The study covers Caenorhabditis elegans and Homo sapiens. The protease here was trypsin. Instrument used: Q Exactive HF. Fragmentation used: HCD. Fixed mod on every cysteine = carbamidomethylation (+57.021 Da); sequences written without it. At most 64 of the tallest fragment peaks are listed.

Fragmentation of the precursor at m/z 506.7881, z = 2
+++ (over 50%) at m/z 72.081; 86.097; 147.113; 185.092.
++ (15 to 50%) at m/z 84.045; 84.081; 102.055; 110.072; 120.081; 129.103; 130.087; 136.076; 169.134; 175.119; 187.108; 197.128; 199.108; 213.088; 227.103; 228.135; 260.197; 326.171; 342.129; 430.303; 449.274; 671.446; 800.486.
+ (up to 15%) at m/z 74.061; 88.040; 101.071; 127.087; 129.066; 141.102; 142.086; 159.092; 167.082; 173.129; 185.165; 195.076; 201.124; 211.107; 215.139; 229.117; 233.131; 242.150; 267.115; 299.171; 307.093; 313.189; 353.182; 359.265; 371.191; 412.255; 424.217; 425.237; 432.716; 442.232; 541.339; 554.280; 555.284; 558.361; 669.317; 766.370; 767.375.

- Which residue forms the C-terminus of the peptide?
  It is lysine (K).

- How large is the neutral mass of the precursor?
  A neutral mass of 1011.562 Da follows from (m/z − 1.00728) × 2.

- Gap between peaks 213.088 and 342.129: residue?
  The residue matching the gap of 129.041 is glutamate (E), residue mass 129.043.

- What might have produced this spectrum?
  * DPELQAVLK (prob. 99%)

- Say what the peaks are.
    147.113 y1
  260.197 y2
  359.265 y3
  430.303 y4
  558.361 y5
  671.446 y6
  800.486 y7
  449.274 y8^2+
  213.088 b2
  342.129 b3
  129.103 y1-18
  130.087 y1-17
  541.339 y5-17
  195.076 b2-18
  88.040 a1
  185.092 a2
  199.108 PE-28 internal
  227.103 PE internal
  242.150 LQ internal
  299.171 QAV internal
  313.189 LQA internal
  353.182 ELQ-18 internal
  371.191 ELQ internal
  412.255 LQAV internal
  442.232 ELQA internal
  72.081 Imm-V
  84.045 Imm-E-18
  84.081 Imm-K-17
  86.097 Imm-L/I
  101.071 Imm-Q
  102.055 Imm-E
Likely interfering peptide: PVEVEVPPTTYER, 3+, precursor 505.93. Ions: y1 175.119, b2 197.128, b3 326.171, b4 425.237, b5 554.280, y5 669.317, y6 766.370